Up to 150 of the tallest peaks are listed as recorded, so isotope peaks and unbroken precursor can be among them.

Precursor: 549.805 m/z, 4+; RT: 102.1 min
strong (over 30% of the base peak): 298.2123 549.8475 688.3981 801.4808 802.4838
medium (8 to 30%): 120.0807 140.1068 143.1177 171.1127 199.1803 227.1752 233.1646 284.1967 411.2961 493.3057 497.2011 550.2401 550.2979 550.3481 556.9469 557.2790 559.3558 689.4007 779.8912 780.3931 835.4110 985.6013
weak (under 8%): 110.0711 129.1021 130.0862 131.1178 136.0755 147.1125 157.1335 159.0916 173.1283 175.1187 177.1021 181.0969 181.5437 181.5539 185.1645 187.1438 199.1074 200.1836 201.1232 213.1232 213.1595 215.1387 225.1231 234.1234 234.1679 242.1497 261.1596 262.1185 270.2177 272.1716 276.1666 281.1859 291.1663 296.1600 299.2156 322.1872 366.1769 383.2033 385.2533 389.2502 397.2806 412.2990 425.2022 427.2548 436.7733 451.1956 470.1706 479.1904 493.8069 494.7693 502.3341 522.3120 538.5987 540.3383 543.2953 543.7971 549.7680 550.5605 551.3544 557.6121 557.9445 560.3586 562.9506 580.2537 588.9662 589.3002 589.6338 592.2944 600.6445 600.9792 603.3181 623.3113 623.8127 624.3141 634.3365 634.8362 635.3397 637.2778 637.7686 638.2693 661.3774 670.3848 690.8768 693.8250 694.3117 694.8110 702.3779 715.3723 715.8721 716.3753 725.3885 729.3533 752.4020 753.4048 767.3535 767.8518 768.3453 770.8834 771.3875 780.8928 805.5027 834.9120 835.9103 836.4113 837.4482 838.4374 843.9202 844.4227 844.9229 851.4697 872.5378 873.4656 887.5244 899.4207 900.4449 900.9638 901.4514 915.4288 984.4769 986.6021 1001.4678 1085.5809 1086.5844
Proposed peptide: AVLLLQEK(+56.03)C(+57.02)PHVTEHIPR
Conf.: 90%
Other possibilities: n/a
Elemental formula: C98H162N28O27S
Bonds covered: 15 of 17
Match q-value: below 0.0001
Residues the ladder does not order: A1-V2, T13-E14
Annotated peaks: 110.0711: immonium H | 143.1177: a2 | 171.1127: b2 | 175.1187: y1 | 272.1716: y2 | 284.1967: b3 | 385.2533: y3 | 397.2806: b4 | 494.7693: y8++ | 522.3120: y4 | 543.2953: y9++ | 543.7971: y9++ 13C | 562.9506: y13+++ | 600.6445: y14+++ | 600.9792: y14+++ 13C | 623.3113: y10++ | 623.8127: y10++ 13C | 624.3141: y10++ 13C2 | 634.3365: y5-NH3 | 635.3397: y5-NH3 13C | 715.3723: y11++ | 715.8721: y11++ 13C | 716.3753: y11++ 13C2 | 752.4020: y6 | 753.4048: y6 13C | 770.8834: y12-H2O++ | 771.3875: y12-H2O++ 13C | 779.8912: y12++ | 780.3931: y12++ 13C | 780.8928: y12++ 13C2 | 834.9120: y13-H2O++ | 835.4110: y13-NH3++ | 835.9103: y13-NH3++ 13C | 836.4113: y13-NH3++ 13C2 | 843.9202: y13++ | 844.4227: y13++ 13C | 844.9229: y13++ 13C2 | 851.4697: y7 | 1085.5809: y9 | 1086.5844: y9 13C

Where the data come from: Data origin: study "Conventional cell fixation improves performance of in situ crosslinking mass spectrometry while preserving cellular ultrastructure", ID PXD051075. Species in the dataset: Escherichia coli and Homo sapiens. Recorded for this sample: strain: A549; material: cells; treatment: 4% formaldehyde fixation; dose: 1 mM labeling reagent; time: 30 min labeling; medium: Ham's F-12K with 10% FBS. Digest: trypsin. Run on Orbitrap Eclipse, fragmented with HCD.